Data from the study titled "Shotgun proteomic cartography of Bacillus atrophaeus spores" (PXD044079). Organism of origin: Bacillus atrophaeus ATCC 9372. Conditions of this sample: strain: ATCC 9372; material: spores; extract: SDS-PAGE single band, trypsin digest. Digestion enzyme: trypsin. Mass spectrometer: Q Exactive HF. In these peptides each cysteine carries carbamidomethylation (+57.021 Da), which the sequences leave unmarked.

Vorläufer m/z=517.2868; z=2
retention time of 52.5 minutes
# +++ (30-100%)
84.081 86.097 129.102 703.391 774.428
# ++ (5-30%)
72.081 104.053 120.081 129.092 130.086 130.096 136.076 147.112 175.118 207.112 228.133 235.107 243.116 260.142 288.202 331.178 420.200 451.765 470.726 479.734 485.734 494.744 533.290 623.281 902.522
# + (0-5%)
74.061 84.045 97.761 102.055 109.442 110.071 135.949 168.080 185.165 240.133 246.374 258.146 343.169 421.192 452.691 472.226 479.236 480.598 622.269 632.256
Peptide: MKAGILGMGR, almost certain
Mods: none
Molecular formula: C43H80N14O11S2
Explained intensity: 44%
Protein's organism: Bacillus atrophaeus
Order taken from the database: G4-I5, G7-G9
Ions assigned: 84.081 immonium K-NH3, 86.097 immonium L/I, 104.053 immonium M, 175.118 y1, 243.116 b2-NH3, 260.142 b2, 331.178 b3, 420.200 y4, 451.765 y9++, 533.290 y5, 703.391 y7, 774.428 y8, 902.522 y9